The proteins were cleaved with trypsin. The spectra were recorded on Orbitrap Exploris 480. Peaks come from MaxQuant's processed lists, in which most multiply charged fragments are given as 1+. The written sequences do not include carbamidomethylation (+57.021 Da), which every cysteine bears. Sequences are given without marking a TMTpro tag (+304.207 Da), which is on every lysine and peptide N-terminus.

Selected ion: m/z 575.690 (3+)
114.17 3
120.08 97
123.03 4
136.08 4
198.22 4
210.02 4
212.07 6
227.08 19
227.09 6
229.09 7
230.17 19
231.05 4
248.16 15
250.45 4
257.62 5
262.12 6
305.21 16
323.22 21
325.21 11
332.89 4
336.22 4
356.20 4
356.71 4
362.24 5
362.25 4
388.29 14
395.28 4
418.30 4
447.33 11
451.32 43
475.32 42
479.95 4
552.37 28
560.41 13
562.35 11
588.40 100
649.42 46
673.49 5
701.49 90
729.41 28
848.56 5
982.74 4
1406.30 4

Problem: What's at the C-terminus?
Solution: Lysine (K).

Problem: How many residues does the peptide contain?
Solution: Its length is 10 residues.

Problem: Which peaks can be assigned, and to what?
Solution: 120.08 (F immonium); 229.09 (internal NN); 262.12 (internal FN); 305.21 (cleaved tag); 325.21 (y3++); 362.24 (b1); 447.33 (a2); 451.32 (y1); 475.32 (b2); 552.37 (y2); 560.41 (a3); 588.40 (b3); 649.42 (y3); 673.49 (a4); 701.49 (b4); 848.56 (b5)

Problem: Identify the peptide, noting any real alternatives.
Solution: GLLLFNNPTK, probability 99%

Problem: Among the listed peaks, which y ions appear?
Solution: y1, y2 and y3.

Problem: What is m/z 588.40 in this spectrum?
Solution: m/z 588.40 corresponds to b3, i.e. the first 3 residues (GLL), charge 1+.